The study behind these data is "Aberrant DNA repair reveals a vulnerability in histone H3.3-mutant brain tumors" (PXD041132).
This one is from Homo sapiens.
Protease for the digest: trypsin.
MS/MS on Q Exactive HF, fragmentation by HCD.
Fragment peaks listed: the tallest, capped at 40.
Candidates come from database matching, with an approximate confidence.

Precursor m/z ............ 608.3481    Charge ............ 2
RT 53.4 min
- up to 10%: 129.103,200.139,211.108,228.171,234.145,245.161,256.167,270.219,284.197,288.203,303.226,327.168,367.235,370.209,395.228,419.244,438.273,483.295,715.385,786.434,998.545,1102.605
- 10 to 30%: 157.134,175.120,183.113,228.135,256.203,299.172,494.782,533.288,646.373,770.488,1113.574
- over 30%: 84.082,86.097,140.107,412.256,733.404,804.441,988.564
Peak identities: 175.120 y1; 288.203 y2; 419.244 y3; 533.288 y4; 646.373 y5; 733.404 y6; 804.441 y7; 988.564 y8; 494.782 y8^2+; 1102.605 y9; 228.135 b2; 412.256 b3; 483.295 b4; 786.434 y7-H2O; 211.108 b2-NH3; 395.228 b3-NH3; 200.139 a2; 228.171 int K[+56.0262]A-CO; 256.167 int K[+56.0262]A; 299.172 int NK[+56.0262]; 370.209 int NK[+56.0262]A; 86.097 imm L/I
Ranked matches:
1. LNK[+56.0262]ASINMLR (0.90)
Formula: C52H94N16O15S
Calculated mass: 1214.6805 Da
Mass error: +0.9 ppm
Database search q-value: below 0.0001
Protein's organism: Homo sapiens
Observed mass: 1214.682 Da
Order not shown by the fragments: none